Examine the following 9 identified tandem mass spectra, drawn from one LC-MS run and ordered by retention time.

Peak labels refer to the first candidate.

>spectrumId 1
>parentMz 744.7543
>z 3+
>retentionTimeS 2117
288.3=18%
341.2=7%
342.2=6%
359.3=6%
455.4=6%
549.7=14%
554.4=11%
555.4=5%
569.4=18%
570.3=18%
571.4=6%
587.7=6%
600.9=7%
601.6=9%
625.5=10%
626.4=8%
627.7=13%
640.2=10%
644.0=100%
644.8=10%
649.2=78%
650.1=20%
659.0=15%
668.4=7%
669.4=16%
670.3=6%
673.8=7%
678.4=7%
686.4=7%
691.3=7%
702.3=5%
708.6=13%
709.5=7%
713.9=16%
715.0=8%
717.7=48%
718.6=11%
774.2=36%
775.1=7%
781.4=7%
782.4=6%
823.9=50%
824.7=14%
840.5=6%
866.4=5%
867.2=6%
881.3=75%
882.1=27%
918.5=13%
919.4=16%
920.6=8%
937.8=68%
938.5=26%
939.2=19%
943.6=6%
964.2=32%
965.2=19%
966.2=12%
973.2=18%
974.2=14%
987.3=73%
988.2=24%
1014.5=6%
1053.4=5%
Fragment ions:
y2 288.3
y8 943.6
y9 1014.5
y13^2+ 717.7
y14^2+ 774.2
y15^2+ 823.9
y15^3+ 549.7
y16^2+ 881.3
y17^2+ 937.8
y17^3+ 625.5
y18^2+ 987.3
b3 359.3
b6 686.4
b18^2+ 973.2
y13-H2O^2+ 708.6
b3-H2O 341.2
b5-H2O 569.4
b5-NH3 570.3
b6-H2O 668.4
b6-NH3 669.4
b7-H2O 781.4
b8-H2O 918.5
b8-NH3 919.4
b18-H2O^2+ 964.2
y12^2+ or b18^3+ 649.2
b5-NH3 isotope 571.4
b6-NH3 isotope 670.3
b8-NH3 isotope 920.6
Match: QMVIDVLHPGKATVPKTEIR [very high, 99%]
Intensity explained: 58% | Backbone bonds with an ion: 9 of 19 | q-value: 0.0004 | Neutral mass: 2231.241 Da

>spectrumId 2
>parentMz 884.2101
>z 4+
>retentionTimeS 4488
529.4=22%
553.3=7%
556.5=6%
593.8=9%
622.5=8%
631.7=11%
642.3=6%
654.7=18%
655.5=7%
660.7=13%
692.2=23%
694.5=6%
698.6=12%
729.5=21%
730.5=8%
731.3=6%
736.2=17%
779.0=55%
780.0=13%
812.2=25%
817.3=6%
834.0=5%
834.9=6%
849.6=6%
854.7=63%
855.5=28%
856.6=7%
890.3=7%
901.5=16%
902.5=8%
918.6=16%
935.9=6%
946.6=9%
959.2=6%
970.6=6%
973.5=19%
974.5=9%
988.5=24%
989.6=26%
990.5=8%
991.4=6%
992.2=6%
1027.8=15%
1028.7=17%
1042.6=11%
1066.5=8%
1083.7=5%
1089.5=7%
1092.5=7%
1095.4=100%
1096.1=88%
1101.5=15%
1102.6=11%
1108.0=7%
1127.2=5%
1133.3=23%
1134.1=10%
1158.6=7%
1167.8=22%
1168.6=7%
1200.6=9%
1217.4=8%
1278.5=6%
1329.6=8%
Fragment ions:
y4 529.4
y5 642.3
y8 901.5
y9 988.5
y10 1101.5
y11 1200.6
y18^2+ 992.2
y23^3+ 854.7
y29^3+ 1095.4
y30^3+ 1133.3
b8 973.5
b15^2+ 890.3
b15^3+ 593.8
b16^2+ 946.6
b16^3+ 631.7
b17^3+ 660.7
b20^2+ 1167.8
b20^3+ 779.0
b21^2+ 1217.4
y9-H2O 970.6
y10-H2O 1083.7
b20-H2O^2+ 1158.6
y6 or b6 729.5
y12 or a11 1329.6
y8 isotope 902.5
b8 isotope 974.5
y10 isotope 1102.6
Match: HISDLYEDLRDGHNLISLLEVLSGDSLPREK [very high, 99%]
Intensity explained: 52% | Backbone bonds with an ion: 13 of 30 | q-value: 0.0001 | Neutral mass: 3532.811 Da

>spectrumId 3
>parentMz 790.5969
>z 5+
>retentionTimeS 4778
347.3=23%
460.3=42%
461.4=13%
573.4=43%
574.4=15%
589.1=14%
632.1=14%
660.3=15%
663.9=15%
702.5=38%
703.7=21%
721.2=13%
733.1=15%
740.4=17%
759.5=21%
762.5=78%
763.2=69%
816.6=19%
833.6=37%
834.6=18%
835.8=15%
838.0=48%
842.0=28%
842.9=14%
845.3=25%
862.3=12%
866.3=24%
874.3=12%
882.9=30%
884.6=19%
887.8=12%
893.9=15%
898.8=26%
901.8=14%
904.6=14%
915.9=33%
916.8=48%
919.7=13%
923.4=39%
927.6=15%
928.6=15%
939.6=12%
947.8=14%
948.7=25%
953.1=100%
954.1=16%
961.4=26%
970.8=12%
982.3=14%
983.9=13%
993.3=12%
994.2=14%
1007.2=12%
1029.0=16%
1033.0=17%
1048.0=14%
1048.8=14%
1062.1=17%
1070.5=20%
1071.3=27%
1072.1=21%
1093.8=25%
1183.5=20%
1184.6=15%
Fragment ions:
y3 347.3
y4 460.3
y5 573.4
y6 702.5
y7 833.6
y8 904.6
y18^2+ 1048.0
b7 740.4
b10 1070.5
b19^2+ 1029.0
b20^2+ 1093.8
y4 isotope 461.4
y5 isotope 574.4
y6 isotope 703.7
y7 isotope 834.6
Match: AAFAELHNCIIDKEVSLMAEMDKVKEEAMEILTAR [high, 90%]
Neutral mass: 3947.948 Da

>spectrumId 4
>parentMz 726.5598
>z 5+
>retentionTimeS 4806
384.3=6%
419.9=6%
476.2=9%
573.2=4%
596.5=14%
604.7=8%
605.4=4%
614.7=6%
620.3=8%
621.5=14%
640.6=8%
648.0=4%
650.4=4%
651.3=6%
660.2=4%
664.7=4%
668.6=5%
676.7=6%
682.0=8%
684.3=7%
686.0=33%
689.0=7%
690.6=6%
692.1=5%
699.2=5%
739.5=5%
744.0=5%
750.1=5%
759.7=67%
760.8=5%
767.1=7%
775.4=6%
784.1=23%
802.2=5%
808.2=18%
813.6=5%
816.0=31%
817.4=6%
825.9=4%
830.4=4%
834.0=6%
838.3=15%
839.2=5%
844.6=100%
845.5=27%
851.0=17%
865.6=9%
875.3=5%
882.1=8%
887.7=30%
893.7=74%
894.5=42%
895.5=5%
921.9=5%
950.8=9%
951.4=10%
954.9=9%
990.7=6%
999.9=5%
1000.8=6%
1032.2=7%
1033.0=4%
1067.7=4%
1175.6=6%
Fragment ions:
y11^2+ 621.5
y12^2+ 686.0
y13^2+ 759.7
y14^2+ 816.0
y15^2+ 844.6
y16^3+ 596.5
y17^2+ 950.8
y18^2+ 1032.2
y19^2+ 1067.7
y21^2+ 1175.6
y23^3+ 851.0
y26^3+ 954.9
b6 620.3
b8 838.3
b9 951.4
b9^2+ 476.2
b11^2+ 604.7
b16^2+ 865.6
b17^2+ 921.9
y21^3+ or b15^2+ 784.1
y24^3+ or y16^2+ 893.7
b8 isotope 839.2
Match: FQSSAVM[+15.9949]ALQEASEAYLVGLFEDTNLCAIHAKR [high, 90%]
Neutral mass: 3627.763 Da

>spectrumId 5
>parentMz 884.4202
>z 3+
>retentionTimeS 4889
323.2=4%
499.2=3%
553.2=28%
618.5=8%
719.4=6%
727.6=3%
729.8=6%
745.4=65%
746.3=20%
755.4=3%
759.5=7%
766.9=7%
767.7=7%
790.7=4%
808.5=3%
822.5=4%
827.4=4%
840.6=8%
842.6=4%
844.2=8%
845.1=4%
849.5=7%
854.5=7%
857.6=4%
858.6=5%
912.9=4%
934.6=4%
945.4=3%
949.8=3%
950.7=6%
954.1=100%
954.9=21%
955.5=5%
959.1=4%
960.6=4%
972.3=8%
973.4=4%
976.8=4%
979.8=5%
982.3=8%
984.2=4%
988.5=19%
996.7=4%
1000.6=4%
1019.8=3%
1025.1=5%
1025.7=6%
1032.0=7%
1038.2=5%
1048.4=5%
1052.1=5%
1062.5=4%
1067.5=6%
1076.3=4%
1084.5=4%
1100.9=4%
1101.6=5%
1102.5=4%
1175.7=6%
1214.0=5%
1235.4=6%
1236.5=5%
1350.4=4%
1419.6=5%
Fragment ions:
y6 745.4
y8 972.3
y9 1101.6
y16^2+ 979.8
b10 1235.4
b10^2+ 618.5
b11 1350.4
b12^2+ 719.4
b14^2+ 840.6
b16^2+ 954.1
y6 isotope 746.3
y8 isotope 973.4
y9 isotope 1102.5
b10 isotope 1236.5
Match: [+42.0106]-ATAMYLEHYLDSIENLPCELQR [high, 90%]
Neutral mass: 2650.239 Da

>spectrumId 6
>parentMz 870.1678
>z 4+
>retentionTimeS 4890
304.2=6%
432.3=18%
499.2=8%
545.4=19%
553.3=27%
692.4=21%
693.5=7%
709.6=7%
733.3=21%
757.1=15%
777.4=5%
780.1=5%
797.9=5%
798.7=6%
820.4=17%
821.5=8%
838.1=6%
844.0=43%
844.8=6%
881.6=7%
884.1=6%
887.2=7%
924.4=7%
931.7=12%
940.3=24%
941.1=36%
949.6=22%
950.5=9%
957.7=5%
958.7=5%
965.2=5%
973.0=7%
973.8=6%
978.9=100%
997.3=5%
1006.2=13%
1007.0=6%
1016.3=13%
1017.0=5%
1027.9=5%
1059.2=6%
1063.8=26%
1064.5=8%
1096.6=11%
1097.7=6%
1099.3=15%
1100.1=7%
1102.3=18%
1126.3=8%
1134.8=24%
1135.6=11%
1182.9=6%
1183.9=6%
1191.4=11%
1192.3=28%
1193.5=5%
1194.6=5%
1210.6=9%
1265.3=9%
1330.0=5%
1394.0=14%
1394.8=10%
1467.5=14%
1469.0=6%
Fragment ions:
y2 304.2
y3 432.3
y4 545.4
y5 692.4
y6 820.4
y7 949.6
y8 1096.6
y9 1210.6
b14^2+ 797.9
b16^2+ 884.1
b17^2+ 940.3
b18^2+ 1006.2
b19^2+ 1063.8
b20^2+ 1099.3
b21^2+ 1134.8
b21^3+ 757.1
b23^2+ 1265.3
b23^3+ 844.0
b25^2+ 1394.0
b26^2+ 1467.5
b26^3+ 978.9
b27^3+ 1016.3
y9-NH3 1193.5
b17-H2O^2+ 931.7
b20^3+ or b13^2+ 733.3
y5 isotope 693.5
y6 isotope 821.5
y7 isotope 950.5
y8 isotope 1097.7
Match: [-17.0265]-QVLKFTLDCTHPVEDGIMDAANFEQFLQER [high, 90%]
Neutral mass: 3476.642 Da

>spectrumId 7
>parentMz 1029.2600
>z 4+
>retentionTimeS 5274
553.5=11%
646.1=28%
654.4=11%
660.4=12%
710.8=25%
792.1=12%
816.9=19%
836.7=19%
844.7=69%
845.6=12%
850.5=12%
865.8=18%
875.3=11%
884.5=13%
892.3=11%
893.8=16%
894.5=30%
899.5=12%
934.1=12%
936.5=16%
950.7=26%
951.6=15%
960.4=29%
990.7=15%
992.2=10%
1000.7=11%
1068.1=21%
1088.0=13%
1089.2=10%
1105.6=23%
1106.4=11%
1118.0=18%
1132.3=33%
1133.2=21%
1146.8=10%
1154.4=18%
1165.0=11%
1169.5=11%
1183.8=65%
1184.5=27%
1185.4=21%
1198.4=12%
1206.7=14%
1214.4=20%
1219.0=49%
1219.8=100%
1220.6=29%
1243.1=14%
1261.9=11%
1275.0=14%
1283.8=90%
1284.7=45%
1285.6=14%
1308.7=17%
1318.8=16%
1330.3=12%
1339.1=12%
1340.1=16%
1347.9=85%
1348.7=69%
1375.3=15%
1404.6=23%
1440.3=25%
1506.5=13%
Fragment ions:
y15^2+ 844.7
y17^2+ 950.7
y20^2+ 1132.3
y21^2+ 1183.8
y22^2+ 1219.0
y23^2+ 1283.8
y24^2+ 1347.9
y25^2+ 1404.6
y26^3+ 960.4
b10 1105.6
b10^2+ 553.5
b12^2+ 654.4
b21^2+ 1165.0
b22^2+ 1214.4
b23^2+ 1243.1
b10 isotope 1106.4
Match: TDLRFQSSAVMALQEACEAYLVGLFEDTNLCAIHAKR [high, 90%]
Neutral mass: 4113.011 Da

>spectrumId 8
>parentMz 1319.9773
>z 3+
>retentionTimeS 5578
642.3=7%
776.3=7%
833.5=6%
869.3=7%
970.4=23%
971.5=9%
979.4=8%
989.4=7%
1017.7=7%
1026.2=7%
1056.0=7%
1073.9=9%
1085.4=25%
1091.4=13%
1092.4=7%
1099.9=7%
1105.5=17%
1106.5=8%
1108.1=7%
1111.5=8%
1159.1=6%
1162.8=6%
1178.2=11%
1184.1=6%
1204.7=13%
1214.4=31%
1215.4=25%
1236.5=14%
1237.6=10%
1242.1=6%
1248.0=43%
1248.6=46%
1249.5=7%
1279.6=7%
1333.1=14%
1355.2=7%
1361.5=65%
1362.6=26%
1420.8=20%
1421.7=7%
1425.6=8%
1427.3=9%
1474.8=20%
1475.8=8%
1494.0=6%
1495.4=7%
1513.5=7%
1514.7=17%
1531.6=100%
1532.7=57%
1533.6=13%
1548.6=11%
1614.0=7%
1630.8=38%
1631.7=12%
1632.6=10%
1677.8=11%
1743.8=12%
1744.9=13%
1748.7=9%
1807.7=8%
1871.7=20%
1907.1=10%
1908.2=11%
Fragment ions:
y6 642.3
y8 869.3
y9 970.4
y10 1085.4
y11 1214.4
y13 1474.8
y14 1531.6
y15 1630.8
y16 1743.8
y26^2+ 1427.3
y34^2+ 1871.7
y34^3+ 1248.0
b11 1236.5
b13 1420.8
b14 1548.6
b15 1677.8
b16 1748.7
b20^2+ 1108.1
y14-NH3 1514.7
a12 1279.6
b10 or y20^2+ 1105.5
y12 or y25^2+ 1361.5
y9 isotope 971.5
y11 isotope 1215.4
b11 isotope 1237.6
b13 isotope 1421.7
y13 isotope 1475.8
y14 isotope 1532.7
y15 isotope 1631.7
y16 isotope 1744.9
Match: TDLRFQSSAVMALQEACEAYLVGLFEDTNLCAIHAK [high, 90%]
Neutral mass: 3956.910 Da

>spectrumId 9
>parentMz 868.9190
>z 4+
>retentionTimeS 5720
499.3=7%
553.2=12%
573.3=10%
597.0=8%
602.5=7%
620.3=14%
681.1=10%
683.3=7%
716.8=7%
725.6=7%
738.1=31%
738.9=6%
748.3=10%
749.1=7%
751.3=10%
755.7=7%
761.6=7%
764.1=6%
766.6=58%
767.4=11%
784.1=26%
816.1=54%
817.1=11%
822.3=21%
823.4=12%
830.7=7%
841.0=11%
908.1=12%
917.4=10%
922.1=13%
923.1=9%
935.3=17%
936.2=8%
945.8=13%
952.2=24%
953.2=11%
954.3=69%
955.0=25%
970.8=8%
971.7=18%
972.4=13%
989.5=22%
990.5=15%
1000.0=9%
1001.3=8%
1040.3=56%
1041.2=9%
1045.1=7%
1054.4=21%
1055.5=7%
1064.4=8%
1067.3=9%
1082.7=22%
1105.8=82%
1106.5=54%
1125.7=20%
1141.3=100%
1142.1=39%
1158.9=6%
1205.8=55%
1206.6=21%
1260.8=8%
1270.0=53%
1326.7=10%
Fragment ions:
y13^2+ 738.1
y14^2+ 766.6
y15^2+ 816.1
y17^2+ 954.3
y18^2+ 989.5
y19^2+ 1054.4
y20^2+ 1105.8
y21^2+ 1141.3
y22^2+ 1205.8
y23^2+ 1270.0
b6 620.3
b7 751.3
b8 822.3
b9 935.3
b17^2+ 922.1
b18^2+ 971.7
b19^2+ 1000.0
y19-H2O^2+ 1045.1
y23-H2O^2+ 1260.8
b9-H2O 917.4
b8 isotope 823.4
b9 isotope 936.2
Match: FQSSAVMALQEACEAYLVGLFEDTNLCAIHAK [high, 90%]
Neutral mass: 3471.647 Da

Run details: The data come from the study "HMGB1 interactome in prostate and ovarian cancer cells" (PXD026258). Taxonomy: Homo sapiens. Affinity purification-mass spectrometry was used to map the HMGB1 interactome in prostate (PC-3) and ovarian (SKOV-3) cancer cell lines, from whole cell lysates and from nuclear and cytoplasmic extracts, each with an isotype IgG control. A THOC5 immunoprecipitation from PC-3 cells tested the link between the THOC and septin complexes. The sample: material: cancer cells. The sample was digested using trypsin. Data were collected with CID fragmentation on LTQ Orbitrap Velos. Low-resolution MS/MS; allow 0.5 m/z on fragment masses.